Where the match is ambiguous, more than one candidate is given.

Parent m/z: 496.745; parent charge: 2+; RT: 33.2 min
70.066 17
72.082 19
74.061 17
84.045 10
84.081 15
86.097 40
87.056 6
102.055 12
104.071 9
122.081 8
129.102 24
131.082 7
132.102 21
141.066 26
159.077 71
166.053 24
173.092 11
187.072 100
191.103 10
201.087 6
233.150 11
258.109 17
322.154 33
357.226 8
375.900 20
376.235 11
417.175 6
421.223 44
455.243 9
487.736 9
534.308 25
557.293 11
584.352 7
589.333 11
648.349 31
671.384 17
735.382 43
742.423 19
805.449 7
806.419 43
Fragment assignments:
166.05 → y1+ +M[Oxidation]
322.15 → y2+ +R
421.22 → y3+ +V
534.31 → y4+ +L
648.35 → y5+ +N
735.38 → y6+ +S
806.42 → y7+ +A
187.07 → b2+ +GE
258.11 → b3+ +A
357.23 → y3-CH4SO+
584.35 → y5-CH4SO+
671.38 → y6-CH4SO+
742.42 → y7-CH4SO+
159.08 → a2+
487.74 → parent-H2O++
173.09 → internal EA-CO
201.09 → internal EA
72.08 → imm(V)
84.05 → imm(E-H2O)
86.10 → imm(L/I)
87.06 → imm(N)
102.06 → imm(E)
Best match: GEASNLVRM[Oxidation] [99%]
Formula: C39H69N13O15S | Share of listed intensity explained: 71% | Cleavages seen: 7 of 8 | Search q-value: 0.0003

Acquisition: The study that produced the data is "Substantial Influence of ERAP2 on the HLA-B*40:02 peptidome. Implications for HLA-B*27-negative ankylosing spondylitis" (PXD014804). This one is from Homo sapiens. The sample: strain: HMy2.C1R transfected with HLA-B*40:02; material: B lymphoblastoid cells; extract: HLA class I-bound peptides (W6/32 immunoaffinity, acid elution). Note that the peptides were measured with no protease digestion. The instrument was Q Exactive, and the fragmentation method was HCD.